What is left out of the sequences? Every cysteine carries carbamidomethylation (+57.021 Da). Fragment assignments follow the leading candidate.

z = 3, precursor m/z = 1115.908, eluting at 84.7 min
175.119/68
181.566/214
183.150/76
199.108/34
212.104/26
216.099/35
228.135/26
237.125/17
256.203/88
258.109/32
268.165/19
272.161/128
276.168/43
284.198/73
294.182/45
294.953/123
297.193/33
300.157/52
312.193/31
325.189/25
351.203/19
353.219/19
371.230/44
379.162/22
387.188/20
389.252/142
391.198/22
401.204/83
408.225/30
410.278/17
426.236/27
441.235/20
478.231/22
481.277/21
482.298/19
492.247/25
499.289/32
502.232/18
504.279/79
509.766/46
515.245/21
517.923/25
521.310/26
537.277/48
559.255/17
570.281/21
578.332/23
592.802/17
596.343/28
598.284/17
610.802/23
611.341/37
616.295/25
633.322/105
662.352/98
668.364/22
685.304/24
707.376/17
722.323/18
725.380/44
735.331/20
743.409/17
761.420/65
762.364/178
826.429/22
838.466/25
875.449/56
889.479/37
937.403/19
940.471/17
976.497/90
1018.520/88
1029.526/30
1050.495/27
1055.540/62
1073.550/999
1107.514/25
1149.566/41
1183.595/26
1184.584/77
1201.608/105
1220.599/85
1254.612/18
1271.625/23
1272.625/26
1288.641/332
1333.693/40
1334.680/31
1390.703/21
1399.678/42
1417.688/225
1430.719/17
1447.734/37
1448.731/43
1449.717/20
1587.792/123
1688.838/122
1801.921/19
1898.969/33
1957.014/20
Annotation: y1 +R 175.119, y2 +T 276.168, y3 +L 389.252, y4 +D 504.279, y5 +E 633.322, y6 +E 762.364, y7 +I 875.449, y8 +T 976.497, y9 +P 1073.550, y9^2 537.277, y10 +Q 1201.608, y11 +S 1288.641, y12 +E 1417.688, y13 +K(+42.01) 1587.792, y14 +T 1688.838, y15 +I 1801.921, y16 +P 1898.969, b2 +K(+42.01)L 284.198, b3 +S 371.230, b4 +Q 499.289, b5 +Y 662.352, b6 +V 761.420, b7 +Q 889.479, b8 +E 1018.520, b8^2 509.766, b9 +M 1149.566, b10 +A 1220.599, b10^2 610.802, b11 +L 1333.693, b12 +G 1390.703, b13 +G 1447.734, b18^2 1029.526, y5-NH3 616.295, y9-H2O 1055.540, y10-H2O 1183.595, y10-NH3 1184.584, y11-NH3 1271.625, y12-H2O 1399.678, b3-H2O 353.219, b4-H2O 481.277, b6-H2O 743.409, a2 256.203, int(PT) 199.108, int(GGP) 212.104, int(SQ) 216.099, int(VQ) 228.135, int(QE) 258.109, int(GPI) 268.165, int(TK(+42.01)) 272.161, int(PIT-H2O) 294.182, int(K(+42.01)E) 300.157, int(PIT) 312.193, int(LGGP) 325.189, int(SQY) 379.162, int(K(+42.01)ES) 387.188, int(QYV) 391.198, int(TK(+42.01)E) 401.204, int(PTIE) 441.235, int(SQYV) 478.231, int(PITK(+42.01)) 482.298, int(LSQY) 492.247, int(K(+42.01)ESQ) 515.245, int(PTIEE) 570.281, int(PITK(+42.01)E) 611.341, int(PTIEED) 685.304, y11-NH3+i 1272.625, b13+i 1448.731
Proposed peptides:
1) K(+42.01)LSQYVQEMALGGPITK(+42.01)ESQPTIEEDLTR, probability 0.85
Mods: acetylation on K1 and acetylation on K17
Calculated monoisotopic mass: 3344.6810 Da
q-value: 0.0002
Order taken from the database: K1-L2

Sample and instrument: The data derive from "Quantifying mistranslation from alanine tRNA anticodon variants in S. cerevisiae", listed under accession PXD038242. The sample is from Saccharomyces cerevisiae. Sample conditions: material: cells; medium: medium lacking leucine and uracil. Proteolysis was carried out with trypsin. The fragmentation method was HCD, and the measurements were made on Orbitrap Eclipse.